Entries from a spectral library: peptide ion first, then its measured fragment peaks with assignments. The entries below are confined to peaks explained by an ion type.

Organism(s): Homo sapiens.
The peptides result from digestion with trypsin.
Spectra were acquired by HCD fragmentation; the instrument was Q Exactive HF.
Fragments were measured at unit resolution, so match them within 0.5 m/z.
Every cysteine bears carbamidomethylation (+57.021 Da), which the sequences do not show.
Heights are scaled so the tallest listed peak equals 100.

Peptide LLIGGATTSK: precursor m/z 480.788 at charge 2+
	129.13 / 17.1 y1-H2O
	147.20 / 15.0 y1
	199.20 / 100.0 a2
	227.17 / 39.4 b2
	234.16 / 13.8 y2
	335.19 / 20.9 y3
	436.25 / 13.4 y4
	564.31 / 15.3 y6
	603.31 / 7.1 y7-H2O
	621.32 / 76.5 y7
	622.37 / 14.3 y7 iso1
	716.37 / 8.5 y8-H2O
	734.38 / 66.0 y8
	735.40 / 15.9 y8 iso1
	847.48 / 11.3 y9
Reliability: very high, 99%

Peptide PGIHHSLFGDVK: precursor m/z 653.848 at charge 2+
	129.08 / 62.6 y1-H2O
	147.14 / 88.7 y1
	155.12 / 31.8 b2
	246.18 / 100.0 y2
	377.23 / 33.2 a4
	405.22 / 36.2 b4
	514.25 / 32.7 a5
	520.41 / 39.7 y9^2+
	524.18 / 29.4 b5-H2O
	531.33 / 35.5 b10^2+
	542.29 / 53.8 b5
	565.34 / 39.3 y5
	644.63 / 25.8 precursor-H2O^2+
	765.50 / 50.1 y7
	902.53 / 51.6 y8
	1061.56 / 81.4 b10
Reliability: very high, 99%

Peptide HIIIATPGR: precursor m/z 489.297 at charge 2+
	175.18 / 6.5 y1
	223.16 / 88.8 a2
	251.12 / 35.1 b2
	312.13 / 19.3 y3-NH3
	329.29 / 7.6 y3
	346.22 / 18.5 b3-H2O
	364.21 / 7.2 b3
	413.27 / 3.3 y4-NH3
	430.24 / 4.4 y4
	501.32 / 12.0 y5
	614.36 / 29.4 y6
	615.30 / 5.1 y6 iso1
	709.46 / 3.5 y7-H2O
	727.41 / 100.0 y7
	728.39 / 20.3 y7 iso1
	840.53 / 26.1 y8
	841.49 / 6.5 y8 iso1
Reliability: very high, 99%